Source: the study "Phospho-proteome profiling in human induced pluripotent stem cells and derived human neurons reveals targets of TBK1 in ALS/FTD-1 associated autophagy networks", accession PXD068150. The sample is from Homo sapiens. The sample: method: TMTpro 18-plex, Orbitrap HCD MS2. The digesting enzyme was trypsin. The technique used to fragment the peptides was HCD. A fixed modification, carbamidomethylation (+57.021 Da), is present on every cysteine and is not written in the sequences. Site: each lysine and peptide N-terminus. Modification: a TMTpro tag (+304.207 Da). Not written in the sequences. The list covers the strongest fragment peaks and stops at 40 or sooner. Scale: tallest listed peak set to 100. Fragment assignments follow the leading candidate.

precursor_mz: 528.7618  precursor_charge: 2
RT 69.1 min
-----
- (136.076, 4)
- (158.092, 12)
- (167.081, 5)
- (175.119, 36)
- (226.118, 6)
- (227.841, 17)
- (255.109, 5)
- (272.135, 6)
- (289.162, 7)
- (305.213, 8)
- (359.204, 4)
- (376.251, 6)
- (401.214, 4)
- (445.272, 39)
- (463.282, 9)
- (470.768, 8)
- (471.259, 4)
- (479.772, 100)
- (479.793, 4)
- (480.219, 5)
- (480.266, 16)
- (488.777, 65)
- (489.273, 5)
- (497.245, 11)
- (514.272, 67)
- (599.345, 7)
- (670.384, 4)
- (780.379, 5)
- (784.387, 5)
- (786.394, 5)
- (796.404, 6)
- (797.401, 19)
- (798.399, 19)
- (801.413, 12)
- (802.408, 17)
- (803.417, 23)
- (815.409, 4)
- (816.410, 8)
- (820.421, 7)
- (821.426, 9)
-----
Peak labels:
ion	m/z
y1	175.12
y2	289.16
y5	514.27
b1	376.25
y1-17	158.09
y2-17	272.14
y5-17	497.25
b2-98	445.27
b4-98	599.35
b5-98	670.38
prec-98^2+	479.77
PGA internal	226.12
tag ion	305.21
Proposed peptide: AS[+79.9663]PGANR, very strong, 99%
Error: +0.5 ppm
Source protein: DnaJ homolog subfamily C member 30, mitochondrial (DNAJC30, Q96LL9)